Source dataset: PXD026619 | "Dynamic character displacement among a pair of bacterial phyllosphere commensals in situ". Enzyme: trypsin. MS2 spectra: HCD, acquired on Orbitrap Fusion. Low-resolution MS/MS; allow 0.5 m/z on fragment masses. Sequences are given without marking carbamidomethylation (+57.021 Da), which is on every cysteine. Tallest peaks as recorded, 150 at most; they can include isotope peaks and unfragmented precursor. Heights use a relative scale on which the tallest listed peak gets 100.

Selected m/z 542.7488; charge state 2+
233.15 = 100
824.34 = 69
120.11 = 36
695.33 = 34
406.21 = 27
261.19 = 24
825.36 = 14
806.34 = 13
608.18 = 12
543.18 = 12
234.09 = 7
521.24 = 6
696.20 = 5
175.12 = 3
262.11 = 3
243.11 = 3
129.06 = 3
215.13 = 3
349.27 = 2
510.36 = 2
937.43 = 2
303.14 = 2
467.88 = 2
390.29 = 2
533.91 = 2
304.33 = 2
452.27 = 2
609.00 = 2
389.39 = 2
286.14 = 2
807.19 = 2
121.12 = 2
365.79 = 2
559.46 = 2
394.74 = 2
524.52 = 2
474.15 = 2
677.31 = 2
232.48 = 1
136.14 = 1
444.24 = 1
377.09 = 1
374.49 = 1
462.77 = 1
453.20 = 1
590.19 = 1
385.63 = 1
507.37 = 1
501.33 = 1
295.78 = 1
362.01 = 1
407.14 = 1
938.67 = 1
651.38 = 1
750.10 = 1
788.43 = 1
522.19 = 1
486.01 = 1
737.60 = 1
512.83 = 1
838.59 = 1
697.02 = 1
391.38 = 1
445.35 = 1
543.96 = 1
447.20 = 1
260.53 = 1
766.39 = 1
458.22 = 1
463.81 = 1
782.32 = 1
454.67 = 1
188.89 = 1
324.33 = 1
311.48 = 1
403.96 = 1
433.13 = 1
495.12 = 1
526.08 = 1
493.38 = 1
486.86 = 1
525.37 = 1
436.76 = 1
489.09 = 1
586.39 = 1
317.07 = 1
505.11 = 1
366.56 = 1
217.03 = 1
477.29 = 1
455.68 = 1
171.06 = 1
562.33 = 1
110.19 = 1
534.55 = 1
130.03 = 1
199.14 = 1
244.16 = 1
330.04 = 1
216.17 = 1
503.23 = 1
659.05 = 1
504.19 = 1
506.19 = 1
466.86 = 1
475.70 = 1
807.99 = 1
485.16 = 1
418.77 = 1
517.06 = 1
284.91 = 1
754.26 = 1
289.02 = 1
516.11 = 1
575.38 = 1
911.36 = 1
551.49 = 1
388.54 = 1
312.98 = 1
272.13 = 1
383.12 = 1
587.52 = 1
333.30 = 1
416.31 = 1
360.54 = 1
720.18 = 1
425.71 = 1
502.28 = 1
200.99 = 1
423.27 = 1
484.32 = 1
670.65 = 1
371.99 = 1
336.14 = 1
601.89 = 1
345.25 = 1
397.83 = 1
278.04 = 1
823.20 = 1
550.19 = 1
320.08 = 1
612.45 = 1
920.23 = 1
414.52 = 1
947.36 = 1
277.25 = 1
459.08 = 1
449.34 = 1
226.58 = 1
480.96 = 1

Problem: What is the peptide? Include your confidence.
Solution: FIESSDGSSR 0.99

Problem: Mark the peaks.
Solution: 175.12 y1 | 233.15 a2 | 243.11 b2-H2O | 261.19 b2 | 262.11 y2 | 349.27 y3 | 390.29 b3 | 406.21 y4 | 407.14 y4 M+1 | 521.24 y5 | 522.19 y5 M+1 | 608.18 y6 | 609.00 y6 M+1 | 695.33 y7 | 696.20 y7 M+1 | 806.34 y8-H2O | 807.19 y8-H2O M+1 | 824.34 y8 | 825.36 y8 M+1 | 937.43 y9

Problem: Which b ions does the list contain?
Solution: b2 and b3.

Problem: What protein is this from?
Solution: TonB-dependent receptor (N4G62_12820, A0ABU5LSJ4, Sphingomonas sanguinis), residues 191 to 200.

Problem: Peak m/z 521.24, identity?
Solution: The ion y5 accounts for m/z 521.24: the last 5 residues (DGSSR), charge 1+.

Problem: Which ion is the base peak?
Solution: m/z 233.15, ion a2, the first 2 residues (FI), charge 1+, minus CO.